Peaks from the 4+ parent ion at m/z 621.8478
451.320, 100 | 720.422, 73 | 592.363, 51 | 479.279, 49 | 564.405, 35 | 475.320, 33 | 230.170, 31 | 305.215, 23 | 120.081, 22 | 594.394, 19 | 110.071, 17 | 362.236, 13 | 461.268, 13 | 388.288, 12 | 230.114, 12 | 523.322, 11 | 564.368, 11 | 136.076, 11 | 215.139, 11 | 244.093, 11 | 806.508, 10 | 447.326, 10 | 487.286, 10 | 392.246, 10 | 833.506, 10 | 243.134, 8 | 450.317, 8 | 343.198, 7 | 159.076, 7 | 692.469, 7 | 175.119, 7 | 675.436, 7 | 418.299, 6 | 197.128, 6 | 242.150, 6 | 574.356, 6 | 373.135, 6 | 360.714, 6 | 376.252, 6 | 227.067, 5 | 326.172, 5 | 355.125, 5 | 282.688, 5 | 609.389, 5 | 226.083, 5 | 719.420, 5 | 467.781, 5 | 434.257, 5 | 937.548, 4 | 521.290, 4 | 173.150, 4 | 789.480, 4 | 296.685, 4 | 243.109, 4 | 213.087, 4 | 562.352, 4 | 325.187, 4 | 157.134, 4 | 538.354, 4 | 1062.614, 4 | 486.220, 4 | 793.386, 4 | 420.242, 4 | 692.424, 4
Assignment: [+304.2071]-SSIQITGALEDQMNQLK[+304.2071] [99%]
Molecular formula: C94[13C]14H184N24[15N]4O35S | Matched intensity: 63% | Cleavages seen: 11 of 16 | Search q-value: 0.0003 | From protein: Alpha-actinin-2 (ACTN2, P35609) | Protein's organism: Homo sapiens
Matched peaks: 451.320 is y(1); 564.405 is y(2); 692.469 is y(3); 806.508 is y(4); 937.548 is y(5); 392.246 is b(1); 479.279 is b(2); 592.363 is b(3); 720.422 is b(4); 833.506 is b(5); 1062.614 is b(8); 675.436 is y(3)-NH3; 789.480 is y(4)-NH3; 461.268 is b(2)-H2O; 574.356 is b(3)-H2O; 564.368 is a(3); 692.424 is a(4); 159.076 is internal TG; 197.128 is internal IT-H2O; 215.139 is internal IT; 230.114 is internal TGA; 242.150 is internal IQ; 243.109 is internal NQ; 243.134 is internal LE; 244.093 is internal DQ; 325.187 is internal QIT-H2O; 343.198 is internal QIT; 355.125 is internal EDQ-H2O; 373.135 is internal EDQ; 486.220 is internal LEDQ; 305.215 is whole tag

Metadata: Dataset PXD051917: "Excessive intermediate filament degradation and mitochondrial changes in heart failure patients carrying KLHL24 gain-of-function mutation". Biological source: Homo sapiens. For digestion, trypsin was used. Recorded with HCD fragmentation (instrument: Orbitrap Exploris 480).